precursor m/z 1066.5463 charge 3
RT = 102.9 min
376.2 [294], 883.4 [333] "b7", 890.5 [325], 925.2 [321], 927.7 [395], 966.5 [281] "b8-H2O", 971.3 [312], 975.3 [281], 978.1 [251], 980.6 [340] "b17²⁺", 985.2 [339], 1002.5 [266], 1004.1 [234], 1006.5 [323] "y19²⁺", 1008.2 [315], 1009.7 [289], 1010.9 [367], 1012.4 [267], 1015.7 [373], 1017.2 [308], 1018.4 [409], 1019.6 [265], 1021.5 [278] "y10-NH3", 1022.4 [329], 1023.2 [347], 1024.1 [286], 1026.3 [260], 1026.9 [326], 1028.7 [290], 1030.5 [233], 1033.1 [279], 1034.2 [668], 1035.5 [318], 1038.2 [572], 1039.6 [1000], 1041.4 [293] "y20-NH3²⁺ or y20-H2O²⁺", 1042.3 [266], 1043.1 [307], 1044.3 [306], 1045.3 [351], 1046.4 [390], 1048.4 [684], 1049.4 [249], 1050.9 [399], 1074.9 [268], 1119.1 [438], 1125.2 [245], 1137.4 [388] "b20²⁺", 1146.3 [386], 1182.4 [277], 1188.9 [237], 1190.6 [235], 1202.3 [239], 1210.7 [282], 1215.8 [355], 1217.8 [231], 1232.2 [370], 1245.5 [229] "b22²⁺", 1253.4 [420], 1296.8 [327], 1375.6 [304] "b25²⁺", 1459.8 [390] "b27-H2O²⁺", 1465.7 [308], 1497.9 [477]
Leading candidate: [TMT6plex]-TALALAITDSELSDEEASILESGGFSVSR
P(correct): 0.60
Lower-ranked matches: none of these (0.40)

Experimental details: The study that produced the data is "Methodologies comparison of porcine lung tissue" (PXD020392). Sample from Sus scrofa domesticus. Experimental condition: material: lung tissue; tmt mix: control and hydrogen sulfide inhalation lung samples; fraction: fraction 4. The sample was digested using trypsin. MS2 spectra: CID, acquired on Orbitrap Fusion Lumos. The fragment scans are low resolution (about ±0.5 m/z).